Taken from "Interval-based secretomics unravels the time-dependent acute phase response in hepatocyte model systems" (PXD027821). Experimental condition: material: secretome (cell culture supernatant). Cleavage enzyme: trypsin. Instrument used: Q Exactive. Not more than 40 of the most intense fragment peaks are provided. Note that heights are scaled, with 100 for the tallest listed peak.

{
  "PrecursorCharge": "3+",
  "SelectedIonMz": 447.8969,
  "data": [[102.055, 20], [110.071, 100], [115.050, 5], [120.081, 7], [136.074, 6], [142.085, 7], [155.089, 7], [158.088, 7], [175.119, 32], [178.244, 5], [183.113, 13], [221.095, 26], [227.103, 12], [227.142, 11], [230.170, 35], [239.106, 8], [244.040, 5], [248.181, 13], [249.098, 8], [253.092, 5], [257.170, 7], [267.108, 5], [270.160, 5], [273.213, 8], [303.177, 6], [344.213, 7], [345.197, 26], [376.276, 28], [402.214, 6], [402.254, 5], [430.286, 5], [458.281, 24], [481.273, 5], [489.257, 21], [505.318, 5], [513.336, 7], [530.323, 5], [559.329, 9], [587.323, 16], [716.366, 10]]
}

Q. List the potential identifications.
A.
1. [+229.1629]-DLEEHWQR | high

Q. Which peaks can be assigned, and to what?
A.
ion	m/z
y1	175.119
y2	303.177
y3	489.257
b1	345.197
b2	458.281
b3	587.323
b4	716.366
a2	430.286
a3	559.329
EH-H2O internal	249.098
EH internal	267.108
Imm-E	102.055
Imm-H	110.071
cleaved tag	230.170

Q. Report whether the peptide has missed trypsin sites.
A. Count: 0.

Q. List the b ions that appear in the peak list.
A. b1, b2, b3 and b4.

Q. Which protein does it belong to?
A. Ecotropic viral integration site 5 protein homolog (EVI5, O60447), residues 534 to 541.

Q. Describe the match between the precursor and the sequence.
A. Theoretical m/z 447.8965; mass error +0.9 ppm.